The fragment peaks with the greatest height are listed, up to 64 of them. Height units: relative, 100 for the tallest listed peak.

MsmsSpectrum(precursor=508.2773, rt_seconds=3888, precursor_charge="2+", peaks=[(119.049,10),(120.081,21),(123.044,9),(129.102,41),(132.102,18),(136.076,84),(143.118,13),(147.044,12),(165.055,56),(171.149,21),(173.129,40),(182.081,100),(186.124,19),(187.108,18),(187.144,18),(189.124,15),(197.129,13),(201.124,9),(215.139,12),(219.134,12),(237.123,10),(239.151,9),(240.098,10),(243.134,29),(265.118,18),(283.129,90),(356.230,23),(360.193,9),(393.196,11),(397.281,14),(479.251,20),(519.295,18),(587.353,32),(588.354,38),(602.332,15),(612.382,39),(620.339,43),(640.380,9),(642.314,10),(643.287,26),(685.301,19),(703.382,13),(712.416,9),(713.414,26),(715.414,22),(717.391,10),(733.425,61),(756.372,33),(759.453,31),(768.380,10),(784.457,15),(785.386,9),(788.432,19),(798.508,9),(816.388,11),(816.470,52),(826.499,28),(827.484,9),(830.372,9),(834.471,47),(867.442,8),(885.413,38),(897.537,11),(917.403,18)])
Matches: {"GKAVYTLTY": "firm"}
Elemental formula: C48H74N10O14 | Precursor mass error: +1.4 ppm | Backbone bonds with an ion: 6 of 8 | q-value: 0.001 | Protein match: Disco-interacting protein 2 homolog A (DIP2A, Q14689) | Taxon: Homo sapiens
Assigned peaks:
182.08: y1
283.13: y2
186.12: b2
356.23: b4
519.30: b5
620.34: b6
733.43: b7
834.47: b8
265.12: y2-H2O
479.25: y4-H2O
642.31: y5-H2O
239.15: b3-H2O
602.33: b6-H2O
715.41: b7-H2O
816.47: b8-H2O
187.14: internal-TL-CO
197.13: internal-TL-H2O
215.14: internal-TL
136.08: immonium Y

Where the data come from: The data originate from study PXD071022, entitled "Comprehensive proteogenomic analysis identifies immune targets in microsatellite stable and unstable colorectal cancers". organism=Homo sapiens. Sample conditions: material: primary tumor tissue (colon); clinical group: colorectal adenocarcinoma; extract: HLA class I peptides (W6/32 immunoprecipitation). No protease step here; the peptides were measured undigested. MS/MS acquired on Orbitrap Ascend.